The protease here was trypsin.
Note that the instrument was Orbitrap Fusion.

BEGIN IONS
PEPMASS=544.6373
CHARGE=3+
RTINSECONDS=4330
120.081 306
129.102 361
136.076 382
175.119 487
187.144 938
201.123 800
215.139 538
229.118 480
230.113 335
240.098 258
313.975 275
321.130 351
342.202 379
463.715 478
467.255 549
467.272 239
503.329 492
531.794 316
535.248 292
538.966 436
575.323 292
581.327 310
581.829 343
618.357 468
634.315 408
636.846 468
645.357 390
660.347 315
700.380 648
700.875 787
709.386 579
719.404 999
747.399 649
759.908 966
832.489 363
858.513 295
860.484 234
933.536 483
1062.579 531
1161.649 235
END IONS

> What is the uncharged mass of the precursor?
1630.890 Da, obtained as 3 × (m/z − 1.00728).

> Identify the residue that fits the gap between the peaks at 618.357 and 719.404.
The two peaks differ by 101.047; this matches threonine (T), residue mass 101.048.

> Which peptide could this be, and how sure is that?
LTQQVETLTDSLKR
Certainty: confident

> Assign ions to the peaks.
175.119,y1
503.329,y4
618.357,y5
719.404,y6
832.489,y7
933.536,y8
467.272,y8 2+
1062.579,y9
531.794,y9 2+
1161.649,y10
581.327,y10 2+
645.357,y11 2+
709.386,y12 2+
759.908,y13 2+
215.139,b2
636.846,y11-NH3 2+
700.380,y12-H2O 2+
700.875,y12-NH3 2+
187.144,a2
538.966,precursor-NH3 3+
201.123,SL internal
229.118,VE internal
230.113,TQ internal
581.829,y10 2+ iso1

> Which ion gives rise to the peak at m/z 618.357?
The signal at m/z 618.357 corresponds to y5, namely the last 5 residues (DSLKR), charge 1+.

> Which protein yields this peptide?
GrpE protein homolog (CHLRE_08g370450v5, A8JES1), residues 104 to 117.